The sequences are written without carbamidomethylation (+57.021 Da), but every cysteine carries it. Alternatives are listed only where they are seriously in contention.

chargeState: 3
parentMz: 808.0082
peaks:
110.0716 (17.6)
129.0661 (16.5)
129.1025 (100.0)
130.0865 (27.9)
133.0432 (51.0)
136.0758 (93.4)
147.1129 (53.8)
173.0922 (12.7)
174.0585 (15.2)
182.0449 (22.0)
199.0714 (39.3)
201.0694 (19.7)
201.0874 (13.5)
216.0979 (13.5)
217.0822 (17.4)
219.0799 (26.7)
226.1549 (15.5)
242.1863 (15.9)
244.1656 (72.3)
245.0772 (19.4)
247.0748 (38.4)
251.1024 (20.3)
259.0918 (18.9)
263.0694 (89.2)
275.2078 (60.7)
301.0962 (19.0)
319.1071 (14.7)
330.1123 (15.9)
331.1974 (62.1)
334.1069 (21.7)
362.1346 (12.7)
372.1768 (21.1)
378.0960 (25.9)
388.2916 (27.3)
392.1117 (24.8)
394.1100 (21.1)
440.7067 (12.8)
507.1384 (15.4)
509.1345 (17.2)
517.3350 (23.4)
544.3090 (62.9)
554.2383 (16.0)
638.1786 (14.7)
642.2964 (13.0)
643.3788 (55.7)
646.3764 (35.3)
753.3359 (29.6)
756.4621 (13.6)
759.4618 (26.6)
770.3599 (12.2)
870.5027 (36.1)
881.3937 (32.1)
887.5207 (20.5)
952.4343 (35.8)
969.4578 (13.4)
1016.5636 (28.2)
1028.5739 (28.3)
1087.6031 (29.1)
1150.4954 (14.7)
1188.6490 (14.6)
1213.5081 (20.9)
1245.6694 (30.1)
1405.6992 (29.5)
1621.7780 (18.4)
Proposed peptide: M(+15.99)DMDEYSECGTAEQIEEIKK
How sure: likely, 65%
Alternatives: MDM(+15.99)DEYSECGTAEQIEEIKK, unlikely, 35%
These differ only in where the modification sits.
Fragment annotation (first sequence):
mz,ion
129.1025,y1-H2O
136.0758,Imm-Y
263.0694,b2
544.3090,y9²⁺
275.2078,y2
147.1129,y1
133.0432,Imm-C(cam)
199.0714,b2-CH4SO
247.0748,internal DM
646.3764,y5
1245.6694,y11
1405.6992,y12
1087.6031,y9
1016.5636,y8
130.0865,y1-NH3
388.2916,y3
219.0799,internal DM-CO
759.4618,y6
517.3350,y4
394.1100,b3
372.1768,internal IEE
887.5207,y7
251.1024,internal YS
245.0772,internal DE
301.0962,internal CGT-H2O
259.0918,internal EE
1621.7780,y14
217.0822,internal SE
509.1345,b4
242.1863,internal IK
330.1123,b3-CH4SO
319.1071,internal CGT
638.1786,b5
1188.6490,y10
201.0874,internal AE
173.0922,internal TA

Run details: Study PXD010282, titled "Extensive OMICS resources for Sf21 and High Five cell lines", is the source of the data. Organisms in this study: Spodoptera frugiperda and Trichoplusia ni. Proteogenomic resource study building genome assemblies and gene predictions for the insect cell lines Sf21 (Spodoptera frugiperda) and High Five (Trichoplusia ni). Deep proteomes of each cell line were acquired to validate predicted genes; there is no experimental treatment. Experimental condition: strain: Sf21; material: cells; extract: tryptic peptides, high pH reversed-phase prefractionated; method: MaxQuant Andromeda peak list, HCD FTMS. Proteins were cut into peptides with trypsin. Fragment m/z values are singly charged equivalents where a charge could be assigned, and as recorded otherwise.